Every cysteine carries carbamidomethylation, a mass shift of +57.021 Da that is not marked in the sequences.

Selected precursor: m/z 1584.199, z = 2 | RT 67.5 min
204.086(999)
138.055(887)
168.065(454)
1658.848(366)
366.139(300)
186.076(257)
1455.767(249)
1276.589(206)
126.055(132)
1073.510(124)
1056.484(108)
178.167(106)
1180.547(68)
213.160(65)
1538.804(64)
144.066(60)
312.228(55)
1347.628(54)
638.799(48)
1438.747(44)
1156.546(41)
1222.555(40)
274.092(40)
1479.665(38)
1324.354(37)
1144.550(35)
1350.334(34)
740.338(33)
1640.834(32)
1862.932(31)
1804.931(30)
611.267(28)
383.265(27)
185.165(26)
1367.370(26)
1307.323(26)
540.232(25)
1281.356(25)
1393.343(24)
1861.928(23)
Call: VLVAPPSEEANTTK carrying about 1712 Da of N-glycan of unsettled composition
Posterior probability: 0.90
Peak assignments:
138.055 → oxonium HexNAc fragment
144.066 → oxonium HexNAc fragment
168.065 → oxonium HexNAc-2H2O
185.165 → a2
186.076 → oxonium HexNAc-H2O
204.086 → oxonium HexNAc
213.160 → b2
312.228 → b3
366.139 → oxonium HexHexNAc
383.265 → b4
540.232 → PPSEE internal
611.267 → PPSEEA internal
1056.484 → y10-NH3
1073.510 → y10
1144.550 → y11
1455.767 → Y0
1658.848 → Y1
1861.928 → Y2
1862.932 → Y2 isotope

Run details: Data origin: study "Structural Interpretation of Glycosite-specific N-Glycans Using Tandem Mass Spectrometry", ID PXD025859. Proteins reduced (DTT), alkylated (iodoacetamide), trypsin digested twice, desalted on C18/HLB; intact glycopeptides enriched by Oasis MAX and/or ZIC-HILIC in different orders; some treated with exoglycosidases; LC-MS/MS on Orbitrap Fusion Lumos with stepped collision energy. Sample details: organism: Mus musculus; material: brain; treatment: untreated; extract: C18 desalting, MAX then HILIC glycopeptide enrichment. Proteins were digested with trypsin. MS instrument: Orbitrap Fusion Lumos | fragmentation: HCD.